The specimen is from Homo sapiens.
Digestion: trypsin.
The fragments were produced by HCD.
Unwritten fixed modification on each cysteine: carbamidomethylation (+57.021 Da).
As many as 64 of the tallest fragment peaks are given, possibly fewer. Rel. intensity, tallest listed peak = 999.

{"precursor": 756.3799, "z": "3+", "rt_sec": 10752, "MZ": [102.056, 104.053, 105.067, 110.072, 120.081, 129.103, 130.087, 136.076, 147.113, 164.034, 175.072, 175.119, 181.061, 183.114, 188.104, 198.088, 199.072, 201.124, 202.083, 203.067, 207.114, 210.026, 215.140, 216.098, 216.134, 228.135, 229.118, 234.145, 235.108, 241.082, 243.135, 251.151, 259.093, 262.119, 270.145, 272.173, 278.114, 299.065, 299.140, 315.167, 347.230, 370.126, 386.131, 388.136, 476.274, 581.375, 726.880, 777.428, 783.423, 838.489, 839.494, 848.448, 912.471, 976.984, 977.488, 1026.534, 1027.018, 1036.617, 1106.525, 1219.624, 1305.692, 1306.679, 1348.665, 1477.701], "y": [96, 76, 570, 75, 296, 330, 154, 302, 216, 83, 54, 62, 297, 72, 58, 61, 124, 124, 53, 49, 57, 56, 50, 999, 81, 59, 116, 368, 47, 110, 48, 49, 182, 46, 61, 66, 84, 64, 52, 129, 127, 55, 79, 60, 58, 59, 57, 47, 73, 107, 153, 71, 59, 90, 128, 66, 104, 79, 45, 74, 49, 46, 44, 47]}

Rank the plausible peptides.
SQVEEELFSVRVQMEELSK
Assignment confidence: 99%
Also possible: none

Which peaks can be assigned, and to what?
immonium E at 102.056 | immonium M at 104.053 | immonium F at 120.081 | y1-H2O at 129.103 | y1-NH3 at 130.087 | y1 at 147.113 | int(LS-H2O) at 183.114 | a2 at 188.104 | b2-H2O at 198.088 | b2-NH3 at 199.072 | int(LS) at 201.124 | int(FS-CO) at 207.114 | int(EL-CO) at 215.140 | b2 at 216.098 | y2-H2O at 216.134 | int(QV) at 228.135 | int(VE) at 229.118 | y2 at 234.145 | int(FS) at 235.108 | int(EE-H2O) at 241.082 | int(EL) at 243.135 | int(EE) at 259.093 | b3 at 315.167 | y3 at 347.230 | int(EEE-H2O) at 370.126 | int(EEE) at 388.136 | y4 at 476.274 | y12(2+) at 726.880 | y13(2+) at 783.423 | y15(2+) at 912.471 | y16(2+) at 976.984 | y16(2+) isotope at 977.488 | y11 at 1305.692

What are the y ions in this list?
y1, y2, y3, y4, y11, y12, y13, y15 and y16.

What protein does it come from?
Plectin (PLEC, Q15149), residues 2361 to 2379.

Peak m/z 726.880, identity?
The ion y12(2+) gives the peak at m/z 726.880; it corresponds to the last 12 residues (FSVRVQMEELSK), charge 2+.